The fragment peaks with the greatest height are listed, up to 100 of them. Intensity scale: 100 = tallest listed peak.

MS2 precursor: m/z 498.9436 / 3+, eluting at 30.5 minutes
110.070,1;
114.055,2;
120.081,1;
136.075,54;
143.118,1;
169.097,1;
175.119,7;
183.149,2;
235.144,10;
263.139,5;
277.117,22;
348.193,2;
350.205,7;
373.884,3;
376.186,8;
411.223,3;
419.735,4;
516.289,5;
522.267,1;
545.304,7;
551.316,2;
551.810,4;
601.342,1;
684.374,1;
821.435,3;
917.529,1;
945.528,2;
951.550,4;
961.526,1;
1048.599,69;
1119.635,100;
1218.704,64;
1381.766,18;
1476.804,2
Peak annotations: 175.12 y1 | 545.30 y5 | 419.74 y7^2 | 951.55 y8 | 1048.60 y9 | 1119.64 y10 | 373.88 y10^3 | 1218.70 y11 | 1381.77 y12 | 114.06 b1 | 277.12 b2 | 376.19 b3 | 684.37 y6-17 | 821.44 y7-17 | 411.22 y7-17^2 | 516.29 y9-17^2 | 551.32 y10-18^2 | 551.81 y10-17^2 | 601.34 y11-17^2 | 348.19 a3 | 169.10 int(AP) | 235.14 int(YV-28) | 263.14 int(YV) | 110.07 imm. H | 136.08 imm. Y
Leading candidate: (ac)-AYVAPIHRPSSVR (99%)
Modified residues: acetylation on the N-terminus
Elemental formula: C67H107N21O18
Calculated mass: 1493.8103 Da
Error: -0.9 ppm
Taxon: Sordaria macrospora
Measured neutral mass: 1493.809 Da

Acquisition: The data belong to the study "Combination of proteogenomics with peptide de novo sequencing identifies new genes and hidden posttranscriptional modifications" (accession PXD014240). Sampled organism(s): Sordaria macrospora. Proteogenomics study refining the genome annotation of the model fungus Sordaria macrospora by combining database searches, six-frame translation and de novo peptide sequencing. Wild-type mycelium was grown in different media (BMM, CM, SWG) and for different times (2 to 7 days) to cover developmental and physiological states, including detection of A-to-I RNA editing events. Experimental condition: strain: R19027 (wild type); genotype: wild type; genome: PRJNA391581; material: mycelium; time: 7 days; medium: BMM liquid medium; method: trypsin digestion, pH 8. For digestion, trypsin was used.